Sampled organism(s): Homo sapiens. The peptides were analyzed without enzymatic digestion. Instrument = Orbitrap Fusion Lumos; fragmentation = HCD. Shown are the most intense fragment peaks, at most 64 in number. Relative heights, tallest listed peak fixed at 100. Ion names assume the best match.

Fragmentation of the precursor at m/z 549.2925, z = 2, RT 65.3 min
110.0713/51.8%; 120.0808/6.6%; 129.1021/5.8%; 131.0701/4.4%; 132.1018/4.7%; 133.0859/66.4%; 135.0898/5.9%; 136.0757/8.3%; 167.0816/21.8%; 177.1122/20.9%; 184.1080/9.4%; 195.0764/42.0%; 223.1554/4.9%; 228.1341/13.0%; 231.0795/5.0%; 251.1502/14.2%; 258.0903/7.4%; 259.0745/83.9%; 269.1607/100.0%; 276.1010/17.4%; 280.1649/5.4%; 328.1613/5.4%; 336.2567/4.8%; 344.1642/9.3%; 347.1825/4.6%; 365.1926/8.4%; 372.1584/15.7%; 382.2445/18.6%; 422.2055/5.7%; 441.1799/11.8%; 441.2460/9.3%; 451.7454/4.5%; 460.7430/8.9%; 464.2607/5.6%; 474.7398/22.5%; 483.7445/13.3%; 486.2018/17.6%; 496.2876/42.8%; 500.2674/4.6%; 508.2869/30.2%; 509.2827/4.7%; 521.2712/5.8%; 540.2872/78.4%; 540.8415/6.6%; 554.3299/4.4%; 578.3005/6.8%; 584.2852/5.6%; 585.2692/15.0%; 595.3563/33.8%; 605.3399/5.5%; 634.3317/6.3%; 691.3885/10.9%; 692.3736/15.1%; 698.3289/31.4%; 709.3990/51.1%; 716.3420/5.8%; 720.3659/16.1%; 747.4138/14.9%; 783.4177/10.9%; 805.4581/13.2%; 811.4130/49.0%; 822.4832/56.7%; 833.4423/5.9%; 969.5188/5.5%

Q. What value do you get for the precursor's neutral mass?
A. Result 1096.570 Da; calc: (m/z − 1.00728) × 2.

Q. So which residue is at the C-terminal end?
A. L/I (leucine or isoleucine).

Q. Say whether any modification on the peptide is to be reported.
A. Yes. Modification list: oxidation on M2.

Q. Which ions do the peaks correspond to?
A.
132.1018 y1 +L
269.1607 y2 +H
382.2445 y3 +I
496.2876 y4 +N
595.3563 y5 +V
709.3990 y6 +N
822.4832 y7 +L
969.5188 y8 +M(+15.99)
276.1010 b2 +QM(+15.99)
716.3420 b6
483.7445 b8²⁺ +IH
251.1502 y2-H2O
692.3736 y6-NH3
805.4581 y7-NH3
258.0903 b2-H2O
259.0745 b2-NH3
372.1584 b3-NH3
486.2018 b4-NH3
584.2852 b5-H2O
585.2692 b5-NH3
698.3289 b6-H2O
811.4130 b7-H2O
474.7398 b8-H2O²⁺
540.2872 parent-H2O²⁺
228.1341 int. LN
328.1613 int. NVN
365.1926 int. NIH
441.2460 int. LNVN
464.2607 int. VNIH
110.0713 imm. H

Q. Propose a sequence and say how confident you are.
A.
#1 QM(+15.99)LNVNIHL	99%

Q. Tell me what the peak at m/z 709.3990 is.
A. m/z 709.3990 corresponds to y6, i.e. the last 6 residues (NVNIHL), charge 1+.